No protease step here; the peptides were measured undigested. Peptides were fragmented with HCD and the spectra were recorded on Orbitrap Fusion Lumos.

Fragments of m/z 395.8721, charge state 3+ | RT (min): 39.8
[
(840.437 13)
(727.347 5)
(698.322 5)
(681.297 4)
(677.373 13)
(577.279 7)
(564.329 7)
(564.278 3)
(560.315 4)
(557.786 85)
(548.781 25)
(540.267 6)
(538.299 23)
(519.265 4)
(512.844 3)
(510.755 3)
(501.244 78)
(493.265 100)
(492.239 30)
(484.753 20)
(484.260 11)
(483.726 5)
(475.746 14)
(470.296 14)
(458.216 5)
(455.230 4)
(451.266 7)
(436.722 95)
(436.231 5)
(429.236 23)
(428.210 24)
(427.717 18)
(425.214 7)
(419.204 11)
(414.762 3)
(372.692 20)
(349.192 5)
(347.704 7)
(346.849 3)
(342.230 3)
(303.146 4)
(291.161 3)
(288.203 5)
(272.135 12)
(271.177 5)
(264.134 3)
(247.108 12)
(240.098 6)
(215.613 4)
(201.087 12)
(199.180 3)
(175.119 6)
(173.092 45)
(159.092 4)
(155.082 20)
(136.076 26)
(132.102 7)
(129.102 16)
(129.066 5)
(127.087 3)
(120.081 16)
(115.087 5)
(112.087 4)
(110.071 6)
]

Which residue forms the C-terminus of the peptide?
Leucine or isoleucine, written L/I.

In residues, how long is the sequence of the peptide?
9 amino acid residues.

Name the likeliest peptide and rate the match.
AEQYRSYRL
Match confidence: 0.99

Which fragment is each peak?
imm(R-NH3) 112.087, y1+ 132.102, imm(Y) 136.076, a2+ 173.092, b2+ 201.087, y2-NH3+ 271.177, y2+ 288.203, y5++ 347.704, y6++ 429.236, y3+ 451.266, y7-H2O++ 484.260, y7-NH3++ 484.753, y7++ 493.265, y4+ 538.299, y8-H2O++ 548.781, y8++ 557.786, y5-NH3+ 677.373, y6-NH3+ 840.437